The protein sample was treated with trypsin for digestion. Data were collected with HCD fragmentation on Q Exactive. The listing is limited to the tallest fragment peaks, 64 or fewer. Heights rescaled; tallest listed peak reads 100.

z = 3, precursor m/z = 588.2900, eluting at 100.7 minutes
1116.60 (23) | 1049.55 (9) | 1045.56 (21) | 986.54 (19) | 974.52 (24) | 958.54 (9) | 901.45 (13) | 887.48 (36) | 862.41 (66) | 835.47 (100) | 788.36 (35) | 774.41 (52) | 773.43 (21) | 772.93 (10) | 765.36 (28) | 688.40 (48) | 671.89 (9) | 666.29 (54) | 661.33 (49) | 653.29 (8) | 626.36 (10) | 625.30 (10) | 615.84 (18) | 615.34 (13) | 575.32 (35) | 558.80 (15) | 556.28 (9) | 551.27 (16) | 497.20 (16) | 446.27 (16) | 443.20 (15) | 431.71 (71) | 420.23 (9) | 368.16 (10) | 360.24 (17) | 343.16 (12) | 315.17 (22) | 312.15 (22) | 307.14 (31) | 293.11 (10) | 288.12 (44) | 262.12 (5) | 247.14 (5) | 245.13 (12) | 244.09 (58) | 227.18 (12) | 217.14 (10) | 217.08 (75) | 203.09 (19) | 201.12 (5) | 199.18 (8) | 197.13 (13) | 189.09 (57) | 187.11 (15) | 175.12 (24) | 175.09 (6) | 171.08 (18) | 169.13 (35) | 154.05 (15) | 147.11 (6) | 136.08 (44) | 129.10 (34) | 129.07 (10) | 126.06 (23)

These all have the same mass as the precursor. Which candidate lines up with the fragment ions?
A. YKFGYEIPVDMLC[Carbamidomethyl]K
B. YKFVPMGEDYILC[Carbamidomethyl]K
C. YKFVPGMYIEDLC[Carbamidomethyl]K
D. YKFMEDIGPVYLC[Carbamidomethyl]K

Select A (YKFGYEIPVDMLC[Carbamidomethyl]K). Matched ions (b and y): 10 for A, 3 for B, 3 for C and 3 for D.

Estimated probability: 99%
Fragment annotation: 129.10 is y1-H2O; 136.08 is imm. Y; 147.11 is y1; 307.14 is y2; 312.15 is internal-PVD; 368.16 is internal-FGY; 420.23 is y3; 431.71 is y7^2; 443.20 is internal-PVDM; 497.20 is internal-FGYE; 551.27 is y4; 556.28 is internal-PVDML; 625.30 is y10-H2O^2; 666.29 is y5; 765.36 is y6; 788.36 is b6; 862.41 is y7; 901.45 is b7
Likely co-fragmented peptide: SEAMLLAASIIGEDGKR, charge 3, m/z 587.65; its peaks: 175.12 is y1; 217.08 is b2; 288.12 is b3; 360.24 is y3; 661.33 is y6; 774.41 is y7; 974.52 is y9; 1045.56 is y10; 1116.60 is y11